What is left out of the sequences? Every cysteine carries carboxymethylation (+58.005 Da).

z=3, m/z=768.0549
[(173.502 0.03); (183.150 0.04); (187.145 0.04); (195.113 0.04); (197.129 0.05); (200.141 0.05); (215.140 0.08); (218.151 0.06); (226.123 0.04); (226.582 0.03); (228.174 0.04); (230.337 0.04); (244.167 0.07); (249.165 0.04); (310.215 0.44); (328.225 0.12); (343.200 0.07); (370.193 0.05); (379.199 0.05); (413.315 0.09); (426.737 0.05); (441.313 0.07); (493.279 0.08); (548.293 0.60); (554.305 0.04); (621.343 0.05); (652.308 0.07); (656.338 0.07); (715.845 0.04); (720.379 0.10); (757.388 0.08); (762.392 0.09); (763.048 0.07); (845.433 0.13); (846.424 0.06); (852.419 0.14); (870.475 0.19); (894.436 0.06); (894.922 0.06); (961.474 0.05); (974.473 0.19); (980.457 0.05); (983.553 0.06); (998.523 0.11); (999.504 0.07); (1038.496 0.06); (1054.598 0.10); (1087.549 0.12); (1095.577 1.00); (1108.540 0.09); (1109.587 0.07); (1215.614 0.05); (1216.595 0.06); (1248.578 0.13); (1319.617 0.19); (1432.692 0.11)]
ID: KVDGQQTIIACIESHQFQAK
Probability correct: 99%
Mods: only the fixed ones; Formula: C99H160N28O33S; Theoretical neutral mass: 2301.1423 Da; Error: +0.2 ppm; Backbone bonds with an ion: 13 of 19; From protein: F-actin-capping protein subunit alpha-2 (Capza2, P47754); Organism: Mus musculus
Fragment annotation:
218.151 y2
493.279 y4
621.343 y5
845.433 y7
974.473 y8
1087.549 y9
1248.578 y10
1319.617 y11
1432.692 y12
228.174 b2
343.200 b3
656.338 b6
757.388 b7
379.199 b7²⁺
870.475 b8
983.553 b9
1054.598 b10
1215.614 b11
200.141 y2-H2O
370.193 b7-H2O²⁺
426.737 b8-H2O²⁺
720.379 b13-H2O²⁺
762.392 precursor-NH3³⁺
310.215 internal TII-H2O
328.225 internal TII

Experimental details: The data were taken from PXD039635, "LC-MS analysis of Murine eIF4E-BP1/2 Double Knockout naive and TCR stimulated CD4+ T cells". Species: Mus musculus. Proteomes of naive CD4+ T cells from eIF4E-BP1/2 double knockout and wild type mice are compared before and after 48 h TCR stimulation. The design tests the effect of loss of the eIF4E-binding proteins and of T cell stimulation. The sample: material: CD4+ T cells. The digesting enzyme was trypsin. Measured on Orbitrap Fusion.